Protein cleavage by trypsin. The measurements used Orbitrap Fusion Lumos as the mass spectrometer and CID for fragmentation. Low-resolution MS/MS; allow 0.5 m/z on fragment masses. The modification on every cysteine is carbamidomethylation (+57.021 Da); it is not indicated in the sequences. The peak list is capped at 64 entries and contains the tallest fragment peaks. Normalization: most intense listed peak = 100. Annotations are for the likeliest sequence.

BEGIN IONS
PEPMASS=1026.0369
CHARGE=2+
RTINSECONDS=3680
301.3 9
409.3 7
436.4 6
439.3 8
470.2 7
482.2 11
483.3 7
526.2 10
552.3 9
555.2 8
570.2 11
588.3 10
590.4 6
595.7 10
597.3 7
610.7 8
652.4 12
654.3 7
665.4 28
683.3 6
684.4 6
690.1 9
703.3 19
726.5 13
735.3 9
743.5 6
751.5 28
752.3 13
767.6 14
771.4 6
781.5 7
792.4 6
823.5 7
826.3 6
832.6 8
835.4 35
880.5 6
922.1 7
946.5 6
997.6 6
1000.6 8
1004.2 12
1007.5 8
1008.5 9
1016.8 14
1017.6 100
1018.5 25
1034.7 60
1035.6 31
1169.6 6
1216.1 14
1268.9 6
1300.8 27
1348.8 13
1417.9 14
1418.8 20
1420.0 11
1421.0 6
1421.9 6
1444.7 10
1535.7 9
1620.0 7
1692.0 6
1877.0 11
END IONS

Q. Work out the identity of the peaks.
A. 703.3 -> y6, 832.6 -> y7, 946.5 -> y8, 1017.6 -> y9, 1300.8 -> y12, 835.4 -> y15^2+, 482.2 -> b5, 751.5 -> b7, 1034.7 -> b10, 610.7 -> b12^2+, 1348.8 -> b13, 1620.0 -> b16, 1877.0 -> b18, 1000.6 -> y9-NH3, 752.3 -> b7 iso1, 1018.5 -> y9 iso1, 1035.6 -> b10 iso1

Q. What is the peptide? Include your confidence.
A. PGLDVIRPADANETAVAWR
Match probability: 99%

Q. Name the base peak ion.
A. The m/z 1017.6 peak is y9, meaning the last 9 residues (ANETAVAWR), charge 1+.

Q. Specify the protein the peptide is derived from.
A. Transketolase (H641_07617, U1GFP6), residues 507 to 525; it is shared, with other genes numbering 1.

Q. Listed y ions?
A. y6, y7, y8, y9, y12 and y15.

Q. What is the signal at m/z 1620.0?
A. Peak m/z 1620.0 -> b16: the first 16 residues (PGLDVIRPADANETAV), charge 1+.